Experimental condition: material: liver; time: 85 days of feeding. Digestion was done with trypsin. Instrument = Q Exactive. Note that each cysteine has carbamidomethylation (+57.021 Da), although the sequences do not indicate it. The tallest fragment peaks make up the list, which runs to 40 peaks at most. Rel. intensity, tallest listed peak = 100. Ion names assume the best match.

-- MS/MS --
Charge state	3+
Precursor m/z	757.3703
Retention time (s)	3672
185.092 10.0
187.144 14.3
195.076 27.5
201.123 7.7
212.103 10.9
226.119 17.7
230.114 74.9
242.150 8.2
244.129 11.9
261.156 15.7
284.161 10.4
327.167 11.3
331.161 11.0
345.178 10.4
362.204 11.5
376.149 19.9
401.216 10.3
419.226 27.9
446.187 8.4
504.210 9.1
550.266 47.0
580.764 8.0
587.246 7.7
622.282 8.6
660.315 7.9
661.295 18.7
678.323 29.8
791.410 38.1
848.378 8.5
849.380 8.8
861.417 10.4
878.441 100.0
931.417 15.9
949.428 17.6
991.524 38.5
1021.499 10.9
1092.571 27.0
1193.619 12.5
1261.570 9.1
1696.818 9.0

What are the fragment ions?
y(2) (261.156) | y(3) (362.204) | y(4) (419.226) | y(5) (550.266) | y(6) (678.323) | y(7) (791.410) | y(8) (878.441) | y(9) (991.524) | y(10) (1092.571) | y(11) (1193.619) | y(15) (1696.818) | b(2) (230.114) | b(3) (331.161) | b(4) (446.187) | b(8) (949.428) | y(2)-NH3 (244.129) | y(3)-NH3 (345.178) | y(4)-H2O (401.216) | y(6)-H2O (660.315) | y(6)-NH3 (661.295) | y(8)-NH3 (861.417) | b(2)-H2O (212.103) | b(6)-H2O++ (327.167) | b(8)-H2O (931.417) | b(10)-H2O++ (580.764) | b(11)-H2O (1261.570) | internal-IS (201.123) | internal-LQ (242.150) | internal-PYD (376.149) | internal-PYDQ (504.210)

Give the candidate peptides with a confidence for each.
TQTDKPYDQTTISLQMGTNK, 99%

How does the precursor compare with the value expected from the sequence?
Computed m/z 757.3705, giving -0.2 ppm error.

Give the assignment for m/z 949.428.
m/z 949.428 represents b(8), namely the first 8 residues (TQTDKPYD), charge 1+.